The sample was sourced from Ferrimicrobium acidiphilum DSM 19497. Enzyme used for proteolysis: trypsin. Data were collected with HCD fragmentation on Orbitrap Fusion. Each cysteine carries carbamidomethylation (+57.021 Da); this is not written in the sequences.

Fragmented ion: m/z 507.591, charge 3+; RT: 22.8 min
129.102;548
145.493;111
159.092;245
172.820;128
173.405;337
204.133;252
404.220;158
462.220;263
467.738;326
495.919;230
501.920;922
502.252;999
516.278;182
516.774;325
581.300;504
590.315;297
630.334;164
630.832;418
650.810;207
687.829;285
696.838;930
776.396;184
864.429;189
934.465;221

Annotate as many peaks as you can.
y1-H2O+ (129.102) | imm W (159.092) | y2+ (204.133) | y4+ (462.220) | y8++ (467.738) | precursor-NH3+++ (501.920) | precursor-NH3+++ M+1 (502.252) | y5+ (590.315) | b11-NH3++ (650.810) | b12++ (687.829) | y12++ (696.838) | y6+ (776.396) | y8+ (934.465)

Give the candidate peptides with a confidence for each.
KSELEASWKEEGK
Confidence: firm, 99%

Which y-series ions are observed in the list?
y2, y4, y5, y6, y8 and y12.

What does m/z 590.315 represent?
m/z 590.315 is identified as y5+, representing the last 5 residues (KEEGK), charge 1+.